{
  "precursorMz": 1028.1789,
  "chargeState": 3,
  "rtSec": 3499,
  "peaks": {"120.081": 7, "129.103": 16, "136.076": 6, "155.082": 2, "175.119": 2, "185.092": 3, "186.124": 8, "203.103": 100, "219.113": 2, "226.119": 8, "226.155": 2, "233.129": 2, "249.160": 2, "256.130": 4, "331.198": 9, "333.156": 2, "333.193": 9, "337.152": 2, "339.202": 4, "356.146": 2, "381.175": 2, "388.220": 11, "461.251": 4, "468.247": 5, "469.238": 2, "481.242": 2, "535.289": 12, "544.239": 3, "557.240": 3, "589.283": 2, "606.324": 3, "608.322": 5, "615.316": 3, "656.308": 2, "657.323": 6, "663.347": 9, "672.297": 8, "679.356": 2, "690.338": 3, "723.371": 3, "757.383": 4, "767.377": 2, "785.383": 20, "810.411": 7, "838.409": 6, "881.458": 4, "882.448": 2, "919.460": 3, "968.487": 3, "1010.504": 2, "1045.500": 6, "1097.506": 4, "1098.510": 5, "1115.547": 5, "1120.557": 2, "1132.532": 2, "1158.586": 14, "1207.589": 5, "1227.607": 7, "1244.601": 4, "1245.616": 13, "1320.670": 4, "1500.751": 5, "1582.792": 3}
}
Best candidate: IPPDAYQPYLSPGTPQLEFSAFGAFGKPS
Certainty: 0.99
Calculated mass: 3081.5124 Da; Mass error: +0.8 ppm; Cleavages seen: 17 of 28; Protein: Mitotic interactor and substrate of PLK1 (MISP, Q8IVT2); Species: Homo sapiens; Observed mass: 3081.515 Da
Labelled peaks:
| m/z | ion |
|---|---|
| 203.103 | y2 |
| 785.383 | b7 |
| 1158.586 | b10 |
| 1245.616 | b11 |
| 535.289 | y5 |
| 388.220 | y4 |
| 663.347 | y7 |
| 331.198 | y3 |
| 333.193 | internal-FGK |
| 672.297 | internal-PPDAYQ |
| 186.124 | internal-GK |
| 226.119 | internal-QP |
| 810.411 | y8 |
| 120.081 | imm. F |
| 1227.607 | b11-18 |
| 136.076 | imm. Y |
| 657.323 | b6 |
| 1045.500 | b9 |
| 1500.751 | b14 |
| 468.247 | internal-PQLE |
| 1115.547 | y11 |
| 1244.601 | y12 |
| 881.458 | y9 |
| 339.202 | internal-PQL |
| 256.130 | internal-PGT |
| 544.239 | internal-PPDAY |
| 919.460 | y18^2+ |
| 968.487 | y10 |
| 1582.792 | y15 |
| 615.316 | internal-PQLEF |
| 606.324 | y6 |
| 185.092 | y2-18 |
| 219.113 | internal-AF |
| 226.155 | internal-KP |
| 1010.504 | y20-18^2+ |
| 381.175 | internal-PPDA |
| 333.156 | internal-GAFG |
| 767.377 | b7-18 |
| 155.082 | internal-PG |
| 481.242 | internal-PGTPQ |

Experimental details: The sample derives from Homo sapiens. The spectra were recorded with HCD fragmentation.